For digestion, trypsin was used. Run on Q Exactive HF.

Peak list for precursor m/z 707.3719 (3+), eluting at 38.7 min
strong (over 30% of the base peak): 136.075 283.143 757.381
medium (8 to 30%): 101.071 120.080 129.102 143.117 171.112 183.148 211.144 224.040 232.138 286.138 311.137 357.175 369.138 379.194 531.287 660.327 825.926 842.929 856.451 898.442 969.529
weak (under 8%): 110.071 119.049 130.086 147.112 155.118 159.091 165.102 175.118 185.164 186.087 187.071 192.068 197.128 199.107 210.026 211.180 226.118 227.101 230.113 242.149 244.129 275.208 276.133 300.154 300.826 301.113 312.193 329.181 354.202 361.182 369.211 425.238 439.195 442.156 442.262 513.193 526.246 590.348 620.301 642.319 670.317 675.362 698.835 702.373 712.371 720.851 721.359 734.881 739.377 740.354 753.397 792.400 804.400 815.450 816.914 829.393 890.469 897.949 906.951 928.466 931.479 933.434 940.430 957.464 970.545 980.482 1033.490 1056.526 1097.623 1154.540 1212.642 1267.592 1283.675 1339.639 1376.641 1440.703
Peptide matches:
  GIDALPLTGQYTHYSLDKK	99%
Formula: C96H150N24O30; Calculated mass: 2119.0950 Da; Mass error: -0.5 ppm; Cleavages seen: 10 of 18; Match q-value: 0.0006; Neutral mass: 2119.094 Da; Order not shown by the fragments: G1-I2, P6-L7, G9-T12, H13-Y14, S15-D17
Explained peaks:
| m/z | ion |
|---|---|
| 136.075 | Imm-Y |
| 129.102 | y1-H2O |
| 143.117 | a2 |
| 825.926 | y14(2+) |
| 357.175 | b4 |
| 286.138 | b3 |
| 101.071 | Imm-Q |
| 171.112 | b2 |
| 275.208 | y2 |
| 147.112 | y1 |
| 110.071 | Imm-H |
| 721.359 | y12(2+)+i |
| 816.914 | y14-H2O(2+) |
| 720.851 | y12(2+) |
| 329.181 | a4 |
| 130.086 | y1-NH3 |
| 1339.639 | y11 |
| 300.154 | internal-IDA |
| 1440.703 | y12 |
| 369.211 | internal-PLTG |
| 590.348 | y5 |
| 890.469 | y7 |
Likely co-fragmented peptide: YFQTDNAADKLVPEGIEGR [z=3] - y1 175.118, y2 232.138, b2 311.137, y3 361.182, b3 439.195, y5 531.287, y6 660.327, y7 757.381, y8 856.451, y9 969.529, y10 1097.623, b11 1267.592